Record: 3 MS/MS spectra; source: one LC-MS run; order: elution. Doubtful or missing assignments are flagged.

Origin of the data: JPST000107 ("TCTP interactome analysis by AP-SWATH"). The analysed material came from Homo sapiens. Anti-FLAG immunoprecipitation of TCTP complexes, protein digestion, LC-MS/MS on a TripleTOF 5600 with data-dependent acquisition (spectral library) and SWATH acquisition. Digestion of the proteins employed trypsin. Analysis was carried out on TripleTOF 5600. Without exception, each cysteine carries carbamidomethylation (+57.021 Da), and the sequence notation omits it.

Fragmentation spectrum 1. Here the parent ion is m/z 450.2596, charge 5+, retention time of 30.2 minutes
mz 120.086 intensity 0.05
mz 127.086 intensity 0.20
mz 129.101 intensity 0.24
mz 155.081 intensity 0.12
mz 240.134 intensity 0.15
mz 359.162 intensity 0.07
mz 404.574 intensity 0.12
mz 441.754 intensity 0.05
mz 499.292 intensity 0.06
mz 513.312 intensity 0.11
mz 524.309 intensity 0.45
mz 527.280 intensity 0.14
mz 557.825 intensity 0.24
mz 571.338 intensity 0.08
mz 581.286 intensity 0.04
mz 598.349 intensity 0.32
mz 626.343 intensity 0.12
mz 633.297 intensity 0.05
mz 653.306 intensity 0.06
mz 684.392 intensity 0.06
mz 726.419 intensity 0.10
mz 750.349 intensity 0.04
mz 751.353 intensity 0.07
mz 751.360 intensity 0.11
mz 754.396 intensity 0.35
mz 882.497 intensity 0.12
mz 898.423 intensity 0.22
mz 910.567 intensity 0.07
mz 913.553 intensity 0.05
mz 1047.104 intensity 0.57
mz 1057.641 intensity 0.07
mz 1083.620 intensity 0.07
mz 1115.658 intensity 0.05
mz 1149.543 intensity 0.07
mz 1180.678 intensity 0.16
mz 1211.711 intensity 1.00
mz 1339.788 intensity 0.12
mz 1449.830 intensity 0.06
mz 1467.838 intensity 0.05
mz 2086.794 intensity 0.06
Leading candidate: unidentified
Neutral mass: 2246.262 Da

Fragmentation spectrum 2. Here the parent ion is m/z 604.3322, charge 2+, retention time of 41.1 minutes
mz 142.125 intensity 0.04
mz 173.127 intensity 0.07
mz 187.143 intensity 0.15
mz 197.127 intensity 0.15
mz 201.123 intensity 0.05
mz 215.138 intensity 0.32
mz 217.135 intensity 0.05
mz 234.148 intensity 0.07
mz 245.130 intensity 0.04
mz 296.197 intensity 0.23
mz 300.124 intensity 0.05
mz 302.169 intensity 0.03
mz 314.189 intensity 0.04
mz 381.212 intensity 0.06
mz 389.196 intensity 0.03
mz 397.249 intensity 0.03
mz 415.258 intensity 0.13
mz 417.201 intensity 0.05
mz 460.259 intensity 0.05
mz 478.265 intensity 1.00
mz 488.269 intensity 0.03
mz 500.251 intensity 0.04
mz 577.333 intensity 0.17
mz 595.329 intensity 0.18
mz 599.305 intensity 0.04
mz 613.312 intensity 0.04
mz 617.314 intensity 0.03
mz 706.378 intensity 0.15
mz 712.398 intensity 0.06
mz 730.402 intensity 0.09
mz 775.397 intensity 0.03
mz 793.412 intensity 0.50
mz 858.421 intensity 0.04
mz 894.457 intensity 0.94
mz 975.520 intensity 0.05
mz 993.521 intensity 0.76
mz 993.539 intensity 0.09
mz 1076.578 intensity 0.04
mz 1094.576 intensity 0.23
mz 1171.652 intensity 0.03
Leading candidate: ITVTSEVPFSK - 99%
Precursor mass error: +0.2 ppm; Bond coverage: 9 of 10; Protein: Large ribosomal subunit protein eL22 (RPL22, P35268); Protein positions: 70-80; Neutral mass: 1206.650 Da; Order taken from the database: S10-K11
Peak annotations: 173.127 = TV-CO internal, 187.143 = a2, 197.127 = b2-H2O, 201.123 = TV internal, 215.138 = b2, 217.135 = PF-CO internal, 234.148 = y2, 245.130 = PF internal, 296.197 = b3-H2O, 302.169 = TVT internal, 381.212 = y3, 397.249 = b4-H2O, 415.258 = b4, 417.201 = VTSE internal, 460.259 = y4-H2O, 478.265 = y4, 488.269 = y9-H2O++, 577.333 = y5, 595.329 = precursor-H2O++, 613.312 = b6-H2O, 706.378 = y6, 712.398 = b7-H2O, 730.402 = b7, 775.397 = y7-H2O, 793.412 = y7, 894.457 = y8, 975.520 = y9-H2O, 993.521 = y9, 1076.578 = y10-H2O, 1094.576 = y10

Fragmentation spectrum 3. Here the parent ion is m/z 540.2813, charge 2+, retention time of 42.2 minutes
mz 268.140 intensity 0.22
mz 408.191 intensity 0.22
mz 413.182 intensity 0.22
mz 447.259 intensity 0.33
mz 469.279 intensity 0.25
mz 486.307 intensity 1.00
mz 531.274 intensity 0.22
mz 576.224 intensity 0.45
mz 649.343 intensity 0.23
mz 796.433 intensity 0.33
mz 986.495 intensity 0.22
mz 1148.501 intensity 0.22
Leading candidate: EGPFYPTLR - 80%
Neutral mass: 1078.548 Da
Peak annotations: 408.191 = PFY internal, 413.182 = b4-H2O, 469.279 = y4-NH3, 486.307 = y4, 531.274 = precursor-H2O++, 796.433 = y6